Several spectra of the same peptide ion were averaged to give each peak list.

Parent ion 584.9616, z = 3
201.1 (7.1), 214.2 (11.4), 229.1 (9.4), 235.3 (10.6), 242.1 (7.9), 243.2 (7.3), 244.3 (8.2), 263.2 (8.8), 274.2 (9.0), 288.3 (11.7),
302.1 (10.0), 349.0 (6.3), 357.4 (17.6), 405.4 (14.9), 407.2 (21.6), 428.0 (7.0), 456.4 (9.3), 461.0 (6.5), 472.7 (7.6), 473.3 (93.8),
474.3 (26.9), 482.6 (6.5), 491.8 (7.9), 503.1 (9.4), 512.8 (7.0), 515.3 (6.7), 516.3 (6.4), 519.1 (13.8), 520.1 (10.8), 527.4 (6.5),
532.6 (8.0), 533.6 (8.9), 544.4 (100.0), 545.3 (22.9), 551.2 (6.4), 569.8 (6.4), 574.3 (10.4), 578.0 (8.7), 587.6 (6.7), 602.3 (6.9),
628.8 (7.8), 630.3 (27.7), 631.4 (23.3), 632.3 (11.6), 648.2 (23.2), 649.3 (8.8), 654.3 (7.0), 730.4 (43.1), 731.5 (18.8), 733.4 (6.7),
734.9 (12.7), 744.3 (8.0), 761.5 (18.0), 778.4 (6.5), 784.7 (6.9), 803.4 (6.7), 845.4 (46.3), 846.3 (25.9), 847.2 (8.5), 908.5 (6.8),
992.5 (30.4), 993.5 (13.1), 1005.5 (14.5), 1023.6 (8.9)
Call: QLYQDIFDWAGQLR
Certainty: firm, 99%
Other contenders: nothing close
Formula: C81H117N21O23; Calculated monoisotopic mass: 1751.8631 Da; Cleavages seen: 9 of 13; Protein: Probable protein adenylyltransferase Fic (fic, P20605); Taxon: Escherichia coli; Residues the ladder does not order: Q1-L2, Q4-D5, G11-Q12, L13-R14
Explained peaks: 214.2 is a2 | 242.1 is b2 | 288.3 is y2 | 405.4 is b3 | 473.3 is y4 | 474.3 is y4 isotope | 515.3 is b4-H2O | 527.4 is y5-NH3 | 544.4 is y5 | 545.3 is y5 isotope | 630.3 is b5-H2O | 648.2 is b5 | 649.3 is b5 isotope | 730.4 is y6 | 731.5 is y6 isotope | 744.3 is b6-NH3 | 761.5 is b6 | 845.4 is y7 | 846.3 is y7 isotope | 908.5 is b7 | 992.5 is y8 | 993.5 is y8 isotope | 1005.5 is b8-H2O | 1023.6 is b8

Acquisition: The biological source of the sample is Escherichia coli. Method used for fragmentation: HCD. Expect fragment mass errors of up to 0.5 m/z.